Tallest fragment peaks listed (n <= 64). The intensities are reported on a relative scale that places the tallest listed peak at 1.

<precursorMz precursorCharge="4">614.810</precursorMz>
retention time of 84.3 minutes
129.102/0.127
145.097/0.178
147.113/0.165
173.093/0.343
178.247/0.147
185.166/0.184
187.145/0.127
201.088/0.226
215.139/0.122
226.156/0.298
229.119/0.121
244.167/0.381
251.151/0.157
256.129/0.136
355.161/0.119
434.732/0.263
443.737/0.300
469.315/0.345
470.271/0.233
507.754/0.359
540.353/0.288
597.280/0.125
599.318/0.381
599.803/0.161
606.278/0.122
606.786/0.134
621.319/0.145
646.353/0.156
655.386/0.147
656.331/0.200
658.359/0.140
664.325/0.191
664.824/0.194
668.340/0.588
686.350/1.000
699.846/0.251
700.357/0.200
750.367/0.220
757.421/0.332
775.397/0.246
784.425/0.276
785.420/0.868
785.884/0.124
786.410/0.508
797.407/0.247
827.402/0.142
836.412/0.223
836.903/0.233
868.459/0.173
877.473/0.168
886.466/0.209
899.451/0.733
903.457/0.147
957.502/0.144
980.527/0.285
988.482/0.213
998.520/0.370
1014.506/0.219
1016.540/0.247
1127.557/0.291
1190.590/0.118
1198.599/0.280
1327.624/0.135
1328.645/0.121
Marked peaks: y(1) at 147.11 | y(2) at 244.17 | y(4) at 469.32 | y(5) at 540.35 | y(6) at 655.39 | y(7) at 784.43 | y(8) at 899.45 | y(9) at 998.52 | y(10) at 1127.56 | y(11) at 1198.60 | y(11)++ at 599.80 | y(12)++ at 664.33 | y(13)++ at 699.85 | y(14)++ at 750.37 | y(15)++ at 785.88 | y(16)++ at 836.41 | b(4) at 470.27 | b(5) at 599.32 | b(6) at 686.35 | b(7) at 785.42 | b(8) at 886.47 | b(8)++ at 443.74 | b(9) at 957.50 | b(16)++ at 836.90 | y(1)-H2O at 129.10 | y(2)-H2O at 226.16 | y(16)-H2O++ at 827.40 | b(6)-H2O at 668.34 | b(8)-H2O at 868.46 | b(8)-H2O++ at 434.73 | b(13)-H2O++ at 656.33 | a(7) at 757.42 | int(TA-CO) at 145.10 | int(TA) at 173.09 | int(AE) at 201.09 | int(EV) at 229.12 | y(12)++ 13C at 664.82
What it could be:
* RLAEESVTATAEAEVDEDAPKPK (prob. 0.99)
Molecular formula: C103H170N28O41
Monoisotopic mass: 2455.2078 Da
Intensity explained: 69%
Bonds covered: 18 of 22
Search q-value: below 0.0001

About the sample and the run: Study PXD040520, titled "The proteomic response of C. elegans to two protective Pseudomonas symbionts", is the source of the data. The sample originates from Caenorhabditis elegans. Experimental condition: material: whole body; genotype: wild type; treatment: Escherichia coli OP50 (control); time: 12 h post L4 (young adult); medium: peptone-free medium plates. Digestion of the proteins employed trypsin. Spectra were acquired by HCD fragmentation; the instrument was Orbitrap Fusion Lumos.